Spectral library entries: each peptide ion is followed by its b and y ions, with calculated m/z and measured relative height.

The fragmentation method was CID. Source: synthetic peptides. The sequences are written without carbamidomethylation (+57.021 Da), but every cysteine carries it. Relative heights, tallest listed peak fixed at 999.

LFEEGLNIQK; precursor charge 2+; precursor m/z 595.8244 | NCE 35
mz:261.160 | rel_int:340 | annotation:b2
mz:275.171 | rel_int:60 | annotation:y2
mz:388.255 | rel_int:90 | annotation:y3
mz:390.202 | rel_int:120 | annotation:b3
mz:465.748 | rel_int:60 | annotation:y8 2+
mz:502.298 | rel_int:360 | annotation:y4
mz:519.245 | rel_int:160 | annotation:b4
mz:539.282 | rel_int:180 | annotation:y9 2+
mz:576.266 | rel_int:40 | annotation:b5
mz:615.382 | rel_int:100 | annotation:y5
mz:672.404 | rel_int:500 | annotation:y6
mz:689.350 | rel_int:150 | annotation:b6
mz:801.446 | rel_int:440 | annotation:y7
mz:803.393 | rel_int:50 | annotation:b7
mz:916.477 | rel_int:80 | annotation:b8
mz:930.489 | rel_int:999 | annotation:y8
mz:1044.536 | rel_int:150 | annotation:b9
mz:1077.557 | rel_int:50 | annotation:y9

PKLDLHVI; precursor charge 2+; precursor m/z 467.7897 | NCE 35
mz:226.155 | rel_int:130 | annotation:b2
mz:231.170 | rel_int:60 | annotation:y2
mz:339.239 | rel_int:80 | annotation:b3
mz:352.708 | rel_int:190 | annotation:b6 2+
mz:368.229 | rel_int:60 | annotation:y3
mz:402.242 | rel_int:999 | annotation:b7 2+
mz:419.263 | rel_int:90 | annotation:y7 2+
mz:454.266 | rel_int:150 | annotation:b4
mz:481.313 | rel_int:110 | annotation:y4
mz:567.350 | rel_int:50 | annotation:b5
mz:596.340 | rel_int:60 | annotation:y5
mz:704.409 | rel_int:160 | annotation:b6
mz:709.424 | rel_int:270 | annotation:y6
mz:803.477 | rel_int:50 | annotation:b7
mz:837.519 | rel_int:20 | annotation:y7

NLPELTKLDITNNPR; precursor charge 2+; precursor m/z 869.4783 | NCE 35
mz:272.172 | rel_int:20 | annotation:y2
mz:454.230 | rel_int:10 | annotation:b4
mz:500.258 | rel_int:20 | annotation:y4
mz:567.314 | rel_int:20 | annotation:b5
mz:569.329 | rel_int:40 | annotation:b10 2+
mz:586.325 | rel_int:10 | annotation:y10 2+
mz:601.305 | rel_int:80 | annotation:y5
mz:642.867 | rel_int:40 | annotation:y11 2+
mz:668.361 | rel_int:40 | annotation:b6
mz:714.389 | rel_int:170 | annotation:y6
mz:733.896 | rel_int:829 | annotation:b13 2+
mz:755.915 | rel_int:999 | annotation:y13 2+
mz:796.456 | rel_int:30 | annotation:b7
mz:812.457 | rel_int:60 | annotation:y14 2+
mz:829.416 | rel_int:190 | annotation:y7
mz:909.540 | rel_int:40 | annotation:b8
mz:942.500 | rel_int:230 | annotation:y8
mz:1024.567 | rel_int:70 | annotation:b9
mz:1070.595 | rel_int:110 | annotation:y9
mz:1137.651 | rel_int:20 | annotation:b10
mz:1171.643 | rel_int:120 | annotation:y10
mz:1284.727 | rel_int:40 | annotation:y11
mz:1352.742 | rel_int:10 | annotation:b12
mz:1466.785 | rel_int:10 | annotation:b13
mz:1510.822 | rel_int:60 | annotation:y13

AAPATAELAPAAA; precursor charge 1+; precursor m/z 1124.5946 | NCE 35
mz:483.256 | rel_int:10 | annotation:b6
mz:612.299 | rel_int:20 | annotation:b7
mz:725.383 | rel_int:280 | annotation:b8
mz:796.420 | rel_int:999 | annotation:b9
mz:893.473 | rel_int:40 | annotation:b10
mz:964.510 | rel_int:100 | annotation:b11
mz:982.520 | rel_int:80 | annotation:y11
mz:1035.547 | rel_int:490 | annotation:b12

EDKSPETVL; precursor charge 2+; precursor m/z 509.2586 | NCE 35
mz:231.170 | rel_int:207 | annotation:y2
mz:245.077 | rel_int:19 | annotation:b2
mz:332.218 | rel_int:94 | annotation:y3
mz:373.172 | rel_int:57 | annotation:b3
mz:394.177 | rel_int:38 | annotation:b7 2+
mz:443.711 | rel_int:999 | annotation:b8 2+
mz:460.204 | rel_int:57 | annotation:b4
mz:461.261 | rel_int:19 | annotation:y4
mz:558.313 | rel_int:207 | annotation:y5
mz:645.345 | rel_int:75 | annotation:y6
mz:686.299 | rel_int:75 | annotation:b6
mz:773.440 | rel_int:57 | annotation:y7
mz:787.347 | rel_int:170 | annotation:b7
mz:886.415 | rel_int:226 | annotation:b8

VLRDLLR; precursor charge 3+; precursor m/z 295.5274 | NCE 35
mz:175.119 | rel_int:20 | annotation:y1
mz:185.134 | rel_int:120 | annotation:b3 2+
mz:213.160 | rel_int:50 | annotation:b2
mz:242.648 | rel_int:80 | annotation:b4 2+
mz:288.203 | rel_int:110 | annotation:y2
mz:336.711 | rel_int:410 | annotation:y5 2+
mz:393.253 | rel_int:999 | annotation:y6 2+
mz:401.287 | rel_int:30 | annotation:y3
mz:484.288 | rel_int:10 | annotation:b4

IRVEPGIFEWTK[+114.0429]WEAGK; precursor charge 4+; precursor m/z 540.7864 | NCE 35
mz:249.655 | rel_int:10 | annotation:b4 2+
mz:270.192 | rel_int:10 | annotation:b2
mz:275.171 | rel_int:20 | annotation:y3
mz:295.650 | rel_int:20 | annotation:y5 2+
mz:298.182 | rel_int:20 | annotation:b5 2+
mz:326.692 | rel_int:40 | annotation:b6 2+
mz:369.261 | rel_int:50 | annotation:b3
mz:383.235 | rel_int:410 | annotation:b7 2+
mz:404.214 | rel_int:30 | annotation:y4
mz:416.719 | rel_int:30 | annotation:y6 2+
mz:456.769 | rel_int:50 | annotation:b8 2+
mz:465.895 | rel_int:300 | annotation:y10 3+
mz:498.303 | rel_int:80 | annotation:b4
mz:503.589 | rel_int:90 | annotation:y11 3+
mz:521.290 | rel_int:90 | annotation:b9 2+
mz:522.596 | rel_int:80 | annotation:y12 3+
mz:524.284 | rel_int:40 | annotation:b12 3+
mz:554.947 | rel_int:190 | annotation:y13 3+
mz:560.283 | rel_int:60 | annotation:y8 2+
mz:586.310 | rel_int:10 | annotation:b13 3+
mz:590.293 | rel_int:70 | annotation:y5
mz:614.330 | rel_int:20 | annotation:b10 2+
mz:624.804 | rel_int:90 | annotation:y9 2+
mz:629.325 | rel_int:10 | annotation:b14 3+
mz:630.984 | rel_int:10 | annotation:y15 3+
mz:652.378 | rel_int:140 | annotation:b6
mz:653.004 | rel_int:60 | annotation:b15 3+
mz:664.854 | rel_int:30 | annotation:b11 2+
mz:683.018 | rel_int:10 | annotation:y16 3+
mz:698.338 | rel_int:999 | annotation:y10 2+
mz:754.880 | rel_int:40 | annotation:y11 2+
mz:765.462 | rel_int:90 | annotation:b7
mz:783.391 | rel_int:50 | annotation:y12 2+
mz:785.922 | rel_int:30 | annotation:b12 2+
mz:831.917 | rel_int:20 | annotation:y13 2+
mz:832.431 | rel_int:60 | annotation:y6
mz:878.962 | rel_int:10 | annotation:b13 2+

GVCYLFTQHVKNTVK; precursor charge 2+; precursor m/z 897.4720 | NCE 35
mz:317.128 | rel_int:160 | annotation:b3
mz:347.229 | rel_int:80 | annotation:y3
mz:461.272 | rel_int:260 | annotation:y4
mz:477.280 | rel_int:20 | annotation:y8 2+
mz:480.191 | rel_int:100 | annotation:b4
mz:527.804 | rel_int:20 | annotation:y9 2+
mz:553.758 | rel_int:20 | annotation:b9 2+
mz:589.367 | rel_int:410 | annotation:y5
mz:593.275 | rel_int:240 | annotation:b5
mz:601.338 | rel_int:70 | annotation:y10 2+
mz:603.292 | rel_int:20 | annotation:b10 2+
mz:657.880 | rel_int:120 | annotation:y11 2+
mz:667.340 | rel_int:70 | annotation:b11 2+
mz:688.435 | rel_int:260 | annotation:y6
mz:724.361 | rel_int:110 | annotation:b12 2+
mz:739.412 | rel_int:190 | annotation:y12 2+
mz:740.344 | rel_int:270 | annotation:b6
mz:774.885 | rel_int:170 | annotation:b13 2+
mz:819.427 | rel_int:589 | annotation:y13 2+
mz:824.419 | rel_int:609 | annotation:b14 2+
mz:825.494 | rel_int:649 | annotation:y7
mz:841.391 | rel_int:120 | annotation:b7
mz:868.961 | rel_int:50 | annotation:y14 2+
mz:953.553 | rel_int:240 | annotation:y8
mz:969.450 | rel_int:50 | annotation:b8
mz:1054.600 | rel_int:819 | annotation:y9
mz:1106.509 | rel_int:280 | annotation:b9
mz:1201.669 | rel_int:999 | annotation:y10
mz:1205.577 | rel_int:769 | annotation:b10
mz:1314.753 | rel_int:310 | annotation:y11
mz:1333.672 | rel_int:320 | annotation:b11
mz:1447.715 | rel_int:60 | annotation:b12
mz:1477.816 | rel_int:120 | annotation:y12
mz:1548.763 | rel_int:60 | annotation:b13
mz:1637.847 | rel_int:20 | annotation:y13
mz:1647.831 | rel_int:60 | annotation:b14

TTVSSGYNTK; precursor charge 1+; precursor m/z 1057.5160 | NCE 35
mz:362.203 | rel_int:210 | annotation:y3
mz:389.203 | rel_int:10 | annotation:b4
mz:476.235 | rel_int:20 | annotation:b5
mz:525.267 | rel_int:220 | annotation:y4
mz:533.257 | rel_int:30 | annotation:b6
mz:582.288 | rel_int:390 | annotation:y5
mz:669.320 | rel_int:559 | annotation:y6
mz:696.320 | rel_int:90 | annotation:b7
mz:756.352 | rel_int:999 | annotation:y7
mz:810.363 | rel_int:70 | annotation:b8
mz:855.421 | rel_int:390 | annotation:y8
mz:911.411 | rel_int:170 | annotation:b9
mz:956.468 | rel_int:80 | annotation:y9

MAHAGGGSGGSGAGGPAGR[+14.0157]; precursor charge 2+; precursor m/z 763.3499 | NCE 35
mz:340.144 | rel_int:130 | annotation:b3
mz:411.181 | rel_int:110 | annotation:b4
mz:414.246 | rel_int:30 | annotation:y4
mz:468.202 | rel_int:50 | annotation:b5
mz:471.267 | rel_int:40 | annotation:y5
mz:525.224 | rel_int:50 | annotation:b6
mz:528.289 | rel_int:110 | annotation:y6
mz:529.752 | rel_int:20 | annotation:y14 2+
mz:582.245 | rel_int:70 | annotation:b7
mz:593.782 | rel_int:30 | annotation:y16 2+
mz:599.326 | rel_int:30 | annotation:y7
mz:640.775 | rel_int:20 | annotation:b17 2+
mz:656.347 | rel_int:70 | annotation:y8
mz:662.311 | rel_int:999 | annotation:y17 2+
mz:669.277 | rel_int:80 | annotation:b8
mz:697.830 | rel_int:90 | annotation:y18 2+
mz:726.299 | rel_int:50 | annotation:b9
mz:743.379 | rel_int:60 | annotation:y9
mz:783.320 | rel_int:30 | annotation:b10
mz:800.401 | rel_int:60 | annotation:y10
mz:857.422 | rel_int:160 | annotation:y11
mz:870.352 | rel_int:40 | annotation:b11
mz:927.374 | rel_int:20 | annotation:b12
mz:944.454 | rel_int:90 | annotation:y12
mz:998.411 | rel_int:90 | annotation:b13
mz:1001.476 | rel_int:110 | annotation:y13
mz:1055.432 | rel_int:30 | annotation:b14
mz:1058.497 | rel_int:160 | annotation:y14
mz:1112.454 | rel_int:20 | annotation:b15
mz:1115.519 | rel_int:500 | annotation:y15
mz:1186.556 | rel_int:250 | annotation:y16
mz:1280.544 | rel_int:40 | annotation:b17
mz:1337.565 | rel_int:10 | annotation:b18

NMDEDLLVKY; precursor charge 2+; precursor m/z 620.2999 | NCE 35
mz:182.081 | rel_int:90 | annotation:y1
mz:246.091 | rel_int:130 | annotation:b2
mz:310.176 | rel_int:699 | annotation:y2
mz:361.118 | rel_int:40 | annotation:b3
mz:409.245 | rel_int:170 | annotation:y3
mz:490.160 | rel_int:80 | annotation:b4
mz:497.758 | rel_int:20 | annotation:y8 2+
mz:522.329 | rel_int:140 | annotation:y4
mz:529.763 | rel_int:589 | annotation:b9 2+
mz:563.278 | rel_int:90 | annotation:y9 2+
mz:605.187 | rel_int:240 | annotation:b5
mz:635.413 | rel_int:150 | annotation:y5
mz:718.271 | rel_int:60 | annotation:b6
mz:750.440 | rel_int:60 | annotation:y6
mz:831.355 | rel_int:200 | annotation:b7
mz:879.482 | rel_int:120 | annotation:y7
mz:930.424 | rel_int:999 | annotation:b8
mz:994.509 | rel_int:539 | annotation:y8
mz:1058.519 | rel_int:230 | annotation:b9